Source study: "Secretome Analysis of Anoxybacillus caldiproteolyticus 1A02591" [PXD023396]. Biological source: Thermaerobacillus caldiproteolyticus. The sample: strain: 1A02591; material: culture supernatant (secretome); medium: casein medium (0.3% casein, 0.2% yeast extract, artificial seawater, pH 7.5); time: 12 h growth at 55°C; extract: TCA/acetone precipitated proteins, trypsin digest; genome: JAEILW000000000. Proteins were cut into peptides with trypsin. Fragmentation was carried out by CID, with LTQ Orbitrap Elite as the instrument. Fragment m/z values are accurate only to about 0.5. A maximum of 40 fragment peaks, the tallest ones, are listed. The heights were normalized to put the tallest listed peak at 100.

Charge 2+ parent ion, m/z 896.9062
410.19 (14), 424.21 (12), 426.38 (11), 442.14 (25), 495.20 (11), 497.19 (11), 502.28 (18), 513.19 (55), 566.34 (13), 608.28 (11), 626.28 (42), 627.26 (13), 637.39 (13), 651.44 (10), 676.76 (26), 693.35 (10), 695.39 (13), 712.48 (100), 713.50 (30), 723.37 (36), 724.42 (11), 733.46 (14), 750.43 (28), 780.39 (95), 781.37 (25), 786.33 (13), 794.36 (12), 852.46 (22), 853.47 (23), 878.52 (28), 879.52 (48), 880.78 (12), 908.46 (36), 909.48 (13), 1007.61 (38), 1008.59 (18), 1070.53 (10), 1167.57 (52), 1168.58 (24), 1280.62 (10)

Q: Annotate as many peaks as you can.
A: y4 = 426.38 | y5 = 497.19 | y7 = 723.37 | y8 = 780.39 | y9 = 908.46 | y10 = 1007.61 | y11 = 1167.57 | y12 = 1280.62 | b5 = 442.14 | b6 = 513.19 | b8 = 786.33 | b11 = 1070.53 | b5-H2O = 424.21 | b6-H2O = 495.20 | b7-H2O or y6-H2O = 608.28 | y6 or b7 = 626.28 | y7+i = 724.42 | y8+i = 781.37 | y9+i = 909.48 | y10+i = 1008.59 | y11+i = 1168.58

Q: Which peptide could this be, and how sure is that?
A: [Gln->pyro-Glu]-QSGADALC[Carbamidomethyl]VQGPEAGGHR
Estimated confidence: very strong, 99%
Also possible: -